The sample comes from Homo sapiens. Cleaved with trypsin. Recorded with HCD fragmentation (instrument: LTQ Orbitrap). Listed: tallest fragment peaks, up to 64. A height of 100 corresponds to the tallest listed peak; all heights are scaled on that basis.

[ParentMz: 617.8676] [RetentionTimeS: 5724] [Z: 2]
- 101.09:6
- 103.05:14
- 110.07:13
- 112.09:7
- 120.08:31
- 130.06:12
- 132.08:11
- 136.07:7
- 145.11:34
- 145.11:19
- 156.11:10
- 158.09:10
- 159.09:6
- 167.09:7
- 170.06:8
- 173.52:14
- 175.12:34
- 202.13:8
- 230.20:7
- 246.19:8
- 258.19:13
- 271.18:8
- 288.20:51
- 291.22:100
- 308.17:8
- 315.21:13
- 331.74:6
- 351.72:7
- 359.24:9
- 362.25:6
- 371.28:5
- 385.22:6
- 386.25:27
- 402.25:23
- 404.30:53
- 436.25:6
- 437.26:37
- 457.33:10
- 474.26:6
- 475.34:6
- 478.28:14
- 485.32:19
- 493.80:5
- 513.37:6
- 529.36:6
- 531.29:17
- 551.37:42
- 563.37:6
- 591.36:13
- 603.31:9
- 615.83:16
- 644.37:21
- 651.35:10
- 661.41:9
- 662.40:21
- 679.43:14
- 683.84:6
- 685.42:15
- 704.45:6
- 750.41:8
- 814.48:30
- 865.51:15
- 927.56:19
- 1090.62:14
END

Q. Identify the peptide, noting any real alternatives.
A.
* (itraq4)-YLGLLENLR - 99%

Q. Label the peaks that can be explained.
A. 112.09 -> imm(R-NH3); 136.07 -> imm(Y); 145.11 -> cleaved tag; 158.09 -> y1-NH3; 175.12 -> y1; 271.18 -> y2-NH3; 288.20 -> y2; 308.17 -> b1; 385.22 -> y3-NH3; 402.25 -> y3; 478.28 -> b3; 531.29 -> y4; 563.37 -> a4; 591.36 -> b4; 644.37 -> y5; 704.45 -> b5; 814.48 -> y7; 927.56 -> y8